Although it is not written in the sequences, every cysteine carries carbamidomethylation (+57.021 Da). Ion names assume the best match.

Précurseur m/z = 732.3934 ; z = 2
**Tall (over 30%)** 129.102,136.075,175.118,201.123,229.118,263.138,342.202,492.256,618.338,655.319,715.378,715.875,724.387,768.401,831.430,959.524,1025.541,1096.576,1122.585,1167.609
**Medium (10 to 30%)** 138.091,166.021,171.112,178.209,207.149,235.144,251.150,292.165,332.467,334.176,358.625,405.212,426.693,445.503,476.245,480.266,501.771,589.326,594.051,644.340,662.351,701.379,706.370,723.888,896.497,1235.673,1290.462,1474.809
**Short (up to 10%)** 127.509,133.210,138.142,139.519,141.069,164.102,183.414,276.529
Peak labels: y1 +R (175.118), y4 +TAE (476.245), y5 +L (589.326), y7 +NQ (831.430), y8 +K (959.524), y8^2 (480.266), y9 +Y (1122.585), y10 +L (1235.673), y10^2 (618.338), b2 +DI (229.118), b3 +L (342.202), a2 (201.123), precursor-NH3^2 (723.888), immonium Y (136.075)
Candidate sequences: {"DILYKNQLTAER": "very high, 99%"}
Precursor mass error: -3.9 ppm; Intensity explained: 39%; Cleavages seen: 7 of 11; Protein's organism: Flavobacterium johnsoniae

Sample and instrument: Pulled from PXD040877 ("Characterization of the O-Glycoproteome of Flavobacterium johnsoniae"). Organism: Flavobacterium johnsoniae UW101. Conditions of this sample: strain: UW101; extract: SDS-PAGE gel bands, trypsin digest. The digest was prepared with trypsin. Recorded on Orbitrap Fusion Lumos.